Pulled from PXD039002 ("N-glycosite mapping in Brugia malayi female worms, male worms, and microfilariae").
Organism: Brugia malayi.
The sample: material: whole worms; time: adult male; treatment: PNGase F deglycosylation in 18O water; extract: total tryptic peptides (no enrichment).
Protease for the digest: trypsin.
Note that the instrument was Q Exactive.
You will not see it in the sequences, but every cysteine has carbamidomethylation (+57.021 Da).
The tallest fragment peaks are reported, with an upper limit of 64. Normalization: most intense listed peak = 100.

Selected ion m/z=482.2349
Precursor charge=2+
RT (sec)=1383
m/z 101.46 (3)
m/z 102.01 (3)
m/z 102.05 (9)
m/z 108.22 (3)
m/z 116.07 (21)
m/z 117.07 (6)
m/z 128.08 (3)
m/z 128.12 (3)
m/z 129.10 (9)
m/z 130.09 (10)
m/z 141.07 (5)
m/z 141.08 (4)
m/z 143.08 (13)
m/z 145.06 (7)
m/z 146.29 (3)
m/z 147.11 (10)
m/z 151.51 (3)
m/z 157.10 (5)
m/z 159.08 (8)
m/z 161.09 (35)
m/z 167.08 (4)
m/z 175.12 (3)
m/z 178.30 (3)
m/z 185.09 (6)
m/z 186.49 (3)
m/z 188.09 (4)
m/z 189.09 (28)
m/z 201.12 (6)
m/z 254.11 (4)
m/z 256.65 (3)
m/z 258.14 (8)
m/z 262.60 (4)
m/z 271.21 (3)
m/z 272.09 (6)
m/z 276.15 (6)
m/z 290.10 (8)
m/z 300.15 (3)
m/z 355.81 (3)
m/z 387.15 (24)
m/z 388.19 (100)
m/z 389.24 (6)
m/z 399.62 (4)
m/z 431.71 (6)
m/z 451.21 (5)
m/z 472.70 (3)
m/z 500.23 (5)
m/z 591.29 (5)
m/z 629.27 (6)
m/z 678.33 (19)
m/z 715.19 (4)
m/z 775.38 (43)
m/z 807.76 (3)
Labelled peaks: y1 = 147.11; y2 = 276.15; y3 = 389.24; y5 = 591.29; y6 = 678.33; y7 = 775.38; y7^2 = 388.19; y8^2 = 431.71; b2 = 189.09; y1-H2O = 129.10; y1-NH3 = 130.09; a2 = 161.09; a3 = 258.14; SP-CO internal = 157.10; SP-H2O internal = 167.08; SP internal = 185.09; SSD-H2O internal = 272.09; SSD internal = 290.10; PSSD internal = 387.15; PSSDI internal = 500.23; PSSDIE internal = 629.27; immonium E = 102.05
Best candidate: TSPSSDIEK (very strong, 99%)
Mods: none; Theoretical neutral mass: 962.4557 Da; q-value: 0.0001; Order not fixed by the main ion series: S5-D6